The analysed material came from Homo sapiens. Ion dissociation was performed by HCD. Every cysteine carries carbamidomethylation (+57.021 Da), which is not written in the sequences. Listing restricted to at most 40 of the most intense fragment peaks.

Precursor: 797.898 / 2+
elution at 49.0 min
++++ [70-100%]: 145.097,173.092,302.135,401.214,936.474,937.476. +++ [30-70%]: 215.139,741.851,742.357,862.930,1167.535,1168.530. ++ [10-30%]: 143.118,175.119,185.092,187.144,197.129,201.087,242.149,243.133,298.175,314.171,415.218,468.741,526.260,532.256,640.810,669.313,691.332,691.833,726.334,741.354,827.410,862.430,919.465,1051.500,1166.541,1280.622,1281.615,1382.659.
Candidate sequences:
1) ITTLDDPLGHMPER 99%
PTMs: none
Theoretical neutral mass: 1593.7821 Da
Share of listed intensity explained: 34%
Cleavages seen: 10 of 13
Protein match: Myeloid differentiation primary response protein MyD88 (MYD88, Q99836)
Residues: 147-160
Precursor neutral mass: 1593.781 Da
Order taken from the database: T3-L4, P7-L8, P12-E13
Peak identities:
y3: 401.214
y8: 936.474
b2: 215.139
y6: 726.334
y8^2: 468.741
y4: 532.256
y9: 1051.500
y10: 1166.541
b3-H2O: 298.175
y13^2: 741.354
y1: 175.119
b2-H2O: 197.129
a2: 187.144
y9^2: 526.260
y5: 669.313